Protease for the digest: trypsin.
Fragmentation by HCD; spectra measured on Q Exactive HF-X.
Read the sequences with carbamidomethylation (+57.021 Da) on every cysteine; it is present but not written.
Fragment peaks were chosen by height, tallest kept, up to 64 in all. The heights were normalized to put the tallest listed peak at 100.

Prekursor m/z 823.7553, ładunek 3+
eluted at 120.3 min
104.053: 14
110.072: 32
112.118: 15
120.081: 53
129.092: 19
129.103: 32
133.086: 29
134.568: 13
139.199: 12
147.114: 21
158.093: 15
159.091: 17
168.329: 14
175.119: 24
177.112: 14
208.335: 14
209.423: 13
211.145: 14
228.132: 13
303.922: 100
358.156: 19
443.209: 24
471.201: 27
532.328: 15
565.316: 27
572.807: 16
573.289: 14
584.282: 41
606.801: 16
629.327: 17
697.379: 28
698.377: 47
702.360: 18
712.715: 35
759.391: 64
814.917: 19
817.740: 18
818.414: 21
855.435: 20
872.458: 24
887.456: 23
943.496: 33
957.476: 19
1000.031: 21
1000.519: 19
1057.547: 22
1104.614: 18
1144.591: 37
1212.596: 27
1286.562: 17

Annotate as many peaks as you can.
y1 +R 175.119, y4 +NYL 565.316, y5 +H 702.360, y6 +G 759.391, y7 +I 872.458, y8 +Q 1000.519, y9 +G 1057.547, y10 +S 1144.591, y10++ 572.807, y11++ +I 629.327, y17++ 943.496, y18++ +I 1000.031, y19+++ +H 712.715, b4 471.201, b5 +I 584.282, b6 +L 697.379, b8 +SA 855.435, b11 +IED 1212.596, b11++ 606.801, y1-NH3 158.093, precursor-H2O+++ 817.740, imm(H) 110.072, imm(F) 120.081

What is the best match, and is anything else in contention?
AFDHILSAIEDISGQIGHNYLR [99%]